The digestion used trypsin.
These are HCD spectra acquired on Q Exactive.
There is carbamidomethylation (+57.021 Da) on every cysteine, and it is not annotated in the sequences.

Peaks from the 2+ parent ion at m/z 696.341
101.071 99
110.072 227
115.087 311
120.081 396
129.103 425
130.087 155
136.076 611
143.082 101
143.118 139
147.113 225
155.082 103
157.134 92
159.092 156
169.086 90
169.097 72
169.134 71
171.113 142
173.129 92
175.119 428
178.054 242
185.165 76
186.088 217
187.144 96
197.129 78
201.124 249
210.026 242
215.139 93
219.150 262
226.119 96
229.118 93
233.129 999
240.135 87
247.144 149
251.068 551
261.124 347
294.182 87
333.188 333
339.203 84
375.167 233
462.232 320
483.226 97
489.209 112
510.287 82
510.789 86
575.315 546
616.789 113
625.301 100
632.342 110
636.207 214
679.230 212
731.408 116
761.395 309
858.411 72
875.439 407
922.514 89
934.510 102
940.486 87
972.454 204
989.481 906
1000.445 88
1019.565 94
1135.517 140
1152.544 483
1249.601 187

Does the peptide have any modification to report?
No.

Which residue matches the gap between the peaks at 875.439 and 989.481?
Here the gap is 114.042, a match for asparagine (N) with its residue mass of 114.043.

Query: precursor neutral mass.
The expression (m/z − 1.00728) × 2 evaluates to 1390.667 Da.

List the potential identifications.
AAPYNNWLESAR
Posterior probability: 0.99
Lower-ranked matches: -

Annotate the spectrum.
  115.087 a2
  136.076 immonium Y
  143.082 b2
  159.092 immonium W
  169.097 internal-AP
  175.119 y1
  233.129 internal-PY-CO
  240.135 b3
  261.124 internal-PY
  333.188 y3
  375.167 internal-PYN
  462.232 y4
  489.209 internal-PYNN
  575.315 y5
  616.789 y10-NH3++
  625.301 y10++
  761.395 y6
  858.411 y7-NH3
  875.439 y7
  972.454 y8-NH3
  989.481 y8
  1135.517 y9-NH3
  1152.544 y9
  1249.601 y10

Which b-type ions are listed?
b2 and b3.